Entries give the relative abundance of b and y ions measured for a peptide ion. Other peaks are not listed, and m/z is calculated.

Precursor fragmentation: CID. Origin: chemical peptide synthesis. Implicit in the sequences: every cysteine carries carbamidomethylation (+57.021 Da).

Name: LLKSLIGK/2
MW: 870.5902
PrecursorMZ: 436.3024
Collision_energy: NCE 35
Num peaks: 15
147.113 30 y1
204.134 100 y2
227.175 180 b2
317.218 60 y3
323.218 240 y6(2+)
355.270 20 b3
379.760 240 y7(2+)
430.302 80 y4
442.302 30 b4
517.334 410 y5
555.386 50 b5
645.429 999 y6
668.471 110 b6
725.492 50 b7
758.513 110 y7

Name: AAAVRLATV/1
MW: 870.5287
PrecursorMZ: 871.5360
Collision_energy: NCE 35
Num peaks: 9
313.187 140 b4
469.288 709 b5
559.356 80 y5
582.372 200 b6
653.409 370 b7
658.425 170 y6
729.462 120 y7
754.457 999 b8
800.499 380 y8

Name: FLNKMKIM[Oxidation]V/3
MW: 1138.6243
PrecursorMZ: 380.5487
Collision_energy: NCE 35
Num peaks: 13
118.086 55 y1
261.160 166 b2
265.122 14 y2
317.673 28 b5(2+)
319.174 55 y5(2+)
438.262 42 b7(2+)
440.243 583 y7(2+)
496.785 333 y8(2+)
503.298 55 b4
506.301 69 y4
511.780 999 b8(2+)
637.341 28 y5
762.433 55 b6

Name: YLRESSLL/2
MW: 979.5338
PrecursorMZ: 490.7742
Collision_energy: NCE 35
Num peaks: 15
245.186 110 y2
277.155 80 b2
332.218 20 y3
368.685 40 b6(2+)
409.243 20 y7(2+)
419.250 10 y4
425.227 509 b7(2+)
433.256 210 b3
548.293 30 y5
562.298 80 b4
649.330 110 b5
704.394 280 y6
736.362 350 b6
817.478 20 y7
849.446 999 b7

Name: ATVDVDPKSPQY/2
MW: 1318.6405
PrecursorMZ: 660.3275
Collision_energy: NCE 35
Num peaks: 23
310.140 20 y2
387.187 120 b4
407.193 180 y3
467.237 30 y8(2+)
486.256 290 b5
494.225 80 y4
505.761 20 b10(2+)
524.751 30 y9(2+)
569.791 809 b11(2+)
574.285 220 y10(2+)
601.283 529 b6
622.320 40 y5
624.809 40 y11(2+)
698.336 20 b7
719.372 999 y6
826.430 90 b8
834.399 689 y7
913.463 310 b9
933.468 150 y8
1010.515 40 b10
1048.495 160 y9
1138.574 110 b11
1147.563 30 y10

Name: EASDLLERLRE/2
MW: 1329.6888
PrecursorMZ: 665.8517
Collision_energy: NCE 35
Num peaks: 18
304.162 20 y2
403.146 20 b4
408.240 20 y6(2+)
417.246 50 y3
464.782 869 y7(2+)
514.275 20 b9(2+)
516.230 20 b5
522.296 30 y8(2+)
565.812 40 y9(2+)
573.347 70 y4
592.325 519 b10(2+)
601.330 999 y10(2+)
629.314 40 b6
702.389 10 y5
758.357 20 b7
914.458 30 b8
1027.542 30 b9
1183.643 10 b10

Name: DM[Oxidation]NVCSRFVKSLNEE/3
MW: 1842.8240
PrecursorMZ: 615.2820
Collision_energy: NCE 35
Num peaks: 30
263.070 80 b2
277.103 20 y2
377.113 40 b3
391.146 20 y3
440.176 50 b7(2+)
476.181 90 b4
483.251 40 y8(2+)
504.230 30 y4
513.710 30 b8(2+)
561.301 70 y9(2+)
563.244 90 b9(2+)
591.262 50 y5
604.817 50 y10(2+)
627.292 30 b10(2+)
636.212 20 b5
670.808 50 b11(2+)
684.832 330 y11(2+)
719.357 100 y6
723.244 20 b6
727.350 100 b12(2+)
734.367 360 y12(2+)
784.371 390 b13(2+)
791.388 999 y13(2+)
818.425 40 y7
848.893 509 b14(2+)
864.906 10 y14(2+)
879.345 10 b7
965.494 20 y8
1026.413 20 b8
1125.482 70 b9

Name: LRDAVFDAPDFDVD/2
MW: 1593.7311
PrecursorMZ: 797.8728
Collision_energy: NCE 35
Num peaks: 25
233.113 10 y2
348.140 10 y3
385.219 20 b3
409.214 20 b7(2+)
456.257 30 b4
495.209 30 y4
550.772 30 b10(2+)
555.325 320 b5
610.235 30 y5
624.306 80 b11(2+)
681.820 420 b12(2+)
702.393 220 b6
707.288 619 y6
731.354 999 b13(2+)
741.331 140 y13(2+)
778.325 210 y7
817.420 270 b7
888.457 829 b8
893.352 70 y8
985.510 40 b9
1040.421 220 y9
1100.537 80 b10
1139.489 30 y10
1247.605 150 b11
1362.632 120 b12